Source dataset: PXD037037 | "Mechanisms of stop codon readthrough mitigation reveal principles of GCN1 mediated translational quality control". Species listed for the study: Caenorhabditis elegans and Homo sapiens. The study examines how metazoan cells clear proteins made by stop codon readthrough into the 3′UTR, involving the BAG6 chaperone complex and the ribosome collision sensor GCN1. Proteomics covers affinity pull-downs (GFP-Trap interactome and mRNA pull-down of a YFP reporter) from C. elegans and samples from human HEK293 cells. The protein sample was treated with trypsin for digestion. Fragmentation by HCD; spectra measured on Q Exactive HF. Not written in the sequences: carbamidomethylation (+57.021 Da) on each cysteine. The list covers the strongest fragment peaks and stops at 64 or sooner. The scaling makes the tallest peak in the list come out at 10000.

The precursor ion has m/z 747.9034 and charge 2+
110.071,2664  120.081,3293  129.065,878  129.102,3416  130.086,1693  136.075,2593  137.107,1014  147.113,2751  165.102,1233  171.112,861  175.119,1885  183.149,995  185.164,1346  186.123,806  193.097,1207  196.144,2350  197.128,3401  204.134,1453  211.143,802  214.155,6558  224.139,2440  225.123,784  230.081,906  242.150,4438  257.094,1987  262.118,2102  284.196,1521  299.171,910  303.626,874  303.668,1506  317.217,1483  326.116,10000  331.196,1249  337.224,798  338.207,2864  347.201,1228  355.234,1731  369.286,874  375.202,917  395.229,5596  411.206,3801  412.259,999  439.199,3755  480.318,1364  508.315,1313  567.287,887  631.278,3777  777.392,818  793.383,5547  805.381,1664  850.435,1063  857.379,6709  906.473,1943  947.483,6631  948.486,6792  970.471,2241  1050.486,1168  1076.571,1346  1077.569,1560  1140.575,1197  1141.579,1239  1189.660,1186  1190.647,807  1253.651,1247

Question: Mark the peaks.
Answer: 110.07 imm(H), 129.10 y1-H2O, 130.09 y1-NH3, 147.11 y1, 214.16 a2, 224.14 b2-H2O, 225.12 b2-NH3, 242.15 b2, 284.20 LLG internal, 337.22 b3-H2O, 338.21 b3-NH3, 355.23 b3, 395.23 b4-NH3, 412.26 b4, 508.32 b5-NH3, 567.29 y5-CH4SO, 631.28 y5, 793.38 y7-CH4SO, 857.38 y7, 906.47 y8-CH4SO, 970.47 y8, 1076.57 y10-CH4SO, 1077.57 y10-CH4SO isotope, 1140.58 y10, 1141.58 y10 isotope, 1189.66 y11-CH4SO, 1253.65 y11

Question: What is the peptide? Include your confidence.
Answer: QLLGLLPEHM(+15.99)AEK
Probability: 0.99

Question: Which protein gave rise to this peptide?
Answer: Transmembrane protein 201 (TMEM201, Q5SNT2, Homo sapiens), residues 273 to 285.